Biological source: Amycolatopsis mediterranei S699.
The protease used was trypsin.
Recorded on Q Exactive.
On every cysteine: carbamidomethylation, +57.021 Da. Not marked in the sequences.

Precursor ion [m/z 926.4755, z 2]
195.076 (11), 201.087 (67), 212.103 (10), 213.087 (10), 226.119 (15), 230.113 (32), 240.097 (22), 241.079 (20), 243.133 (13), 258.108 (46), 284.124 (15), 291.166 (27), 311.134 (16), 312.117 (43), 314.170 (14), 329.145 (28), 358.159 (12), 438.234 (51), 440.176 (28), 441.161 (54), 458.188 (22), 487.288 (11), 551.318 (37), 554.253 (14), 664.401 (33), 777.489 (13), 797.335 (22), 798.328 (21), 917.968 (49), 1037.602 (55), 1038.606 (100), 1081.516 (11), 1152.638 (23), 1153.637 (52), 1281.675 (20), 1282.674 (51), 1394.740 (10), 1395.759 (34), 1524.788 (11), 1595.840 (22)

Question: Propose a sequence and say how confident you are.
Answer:
1. QEAELEDPYILLFGSK	0.99

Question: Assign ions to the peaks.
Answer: internal EA (201.087), internal DP (213.087), a2 (230.113), b2-H2O (240.097), b2-NH3 (241.079), internal EL (243.133), b2 (258.108), y3 (291.166), b3-H2O (311.134), b3-NH3 (312.117), internal AEL (314.170), b3 (329.145), internal LED (358.159), y4 (438.234), b4-H2O (440.176), b4-NH3 (441.161), b4 (458.188), internal PYIL (487.288), y5 (551.318), y6 (664.401), y7 (777.489), b7-H2O (797.335), y9 (1037.602), y10 (1152.638), y11 (1281.675)

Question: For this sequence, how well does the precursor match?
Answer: The computed m/z is 926.4724; the error is therefore +3.4 ppm.

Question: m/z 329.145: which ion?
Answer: At m/z 329.145 the ion is b3, which denotes the first 3 residues (QEA), charge 1+.